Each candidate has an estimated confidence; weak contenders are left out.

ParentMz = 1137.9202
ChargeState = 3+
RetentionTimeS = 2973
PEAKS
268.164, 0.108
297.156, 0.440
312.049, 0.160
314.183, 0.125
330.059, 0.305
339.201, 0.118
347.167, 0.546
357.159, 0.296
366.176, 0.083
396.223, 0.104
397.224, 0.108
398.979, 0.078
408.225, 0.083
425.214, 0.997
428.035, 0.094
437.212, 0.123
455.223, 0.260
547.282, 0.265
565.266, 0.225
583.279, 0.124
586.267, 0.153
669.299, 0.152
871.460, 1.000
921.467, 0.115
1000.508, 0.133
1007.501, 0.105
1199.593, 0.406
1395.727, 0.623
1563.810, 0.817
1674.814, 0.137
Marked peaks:
- internal APV, 268.164
- internal APQ, 297.156
- internal QPI, 339.201
- y3, 347.167
- internal QPM, 357.159
- b4-H2O, 366.176
- internal PVAQ, 396.223
- internal PQAQ, 425.214
- b5-H2O, 437.212
- b5, 455.223
- y5, 547.282
- b6-H2O, 565.266
- b6, 583.279
- internal PMQTQ, 586.267
- y8, 871.460
- b9, 921.467
- y9, 1000.508
- y11, 1199.593
- y13, 1395.727
- y15, 1563.810
- y16-NH3, 1674.814
Proposed sequence: SAPQAQPIQPMQTQTIQPAPVAQEPVQTVN(deam)GR
How sure: high, 85%
Calculated monoisotopic mass: 3410.7253 Da | Matched intensity: 85% | Cleavages seen: 10 of 31 | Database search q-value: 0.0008 | Protein match: Murein hydrolase activator NlpD (nlpD, A0A330TXW8) | Taxon: Klebsiella pneumoniae

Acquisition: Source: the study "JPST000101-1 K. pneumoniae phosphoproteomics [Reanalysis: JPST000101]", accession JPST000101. Sample species: Klebsiella pneumoniae. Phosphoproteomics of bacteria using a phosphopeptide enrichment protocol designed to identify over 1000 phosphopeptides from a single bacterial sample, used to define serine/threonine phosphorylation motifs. Sample details: extract: phosphopeptide enrichment. Protein digestion was performed with trypsin. Instrument = TripleTOF 5600.